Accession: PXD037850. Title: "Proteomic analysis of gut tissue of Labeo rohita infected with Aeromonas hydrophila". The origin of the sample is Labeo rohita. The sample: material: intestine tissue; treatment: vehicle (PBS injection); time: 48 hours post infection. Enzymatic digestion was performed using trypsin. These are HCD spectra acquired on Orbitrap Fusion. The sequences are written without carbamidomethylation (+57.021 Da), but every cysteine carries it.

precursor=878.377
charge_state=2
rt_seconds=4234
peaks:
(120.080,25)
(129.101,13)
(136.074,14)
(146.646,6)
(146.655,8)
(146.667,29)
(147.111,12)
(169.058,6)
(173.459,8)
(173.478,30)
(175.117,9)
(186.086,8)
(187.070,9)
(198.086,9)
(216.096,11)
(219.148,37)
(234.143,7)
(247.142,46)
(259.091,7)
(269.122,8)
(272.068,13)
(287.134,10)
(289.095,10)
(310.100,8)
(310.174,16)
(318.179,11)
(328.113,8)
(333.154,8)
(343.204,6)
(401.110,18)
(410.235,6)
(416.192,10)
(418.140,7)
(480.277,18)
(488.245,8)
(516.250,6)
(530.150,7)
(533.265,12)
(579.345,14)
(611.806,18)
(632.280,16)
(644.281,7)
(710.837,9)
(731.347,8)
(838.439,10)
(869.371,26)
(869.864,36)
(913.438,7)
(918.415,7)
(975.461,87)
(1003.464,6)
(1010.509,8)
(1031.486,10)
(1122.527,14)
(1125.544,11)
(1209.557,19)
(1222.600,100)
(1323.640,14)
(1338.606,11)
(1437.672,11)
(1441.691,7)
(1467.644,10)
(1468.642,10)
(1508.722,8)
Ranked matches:
- QCEESFPFVCEAPR 99%
Molecular formula: C75H110N20O25S2 | Bonds covered: 9 of 13 | Observed mass: 1754.739 Da
Fragment assignments: 175.12 y1 | 343.20 y3 | 632.28 y5 | 731.35 y6 | 975.46 y8 | 488.25 y8²⁺ | 1122.53 y9 | 1209.56 y10 | 1338.61 y11 | 1467.64 y12 | 289.10 b2 | 418.14 b3 | 272.07 b2-NH3 | 401.11 b3-NH3 | 530.15 b4-NH3 | 869.37 precursor-H2O²⁺ | 869.86 precursor-NH3²⁺ | 120.08 immonium F | 1468.64 y12 isotope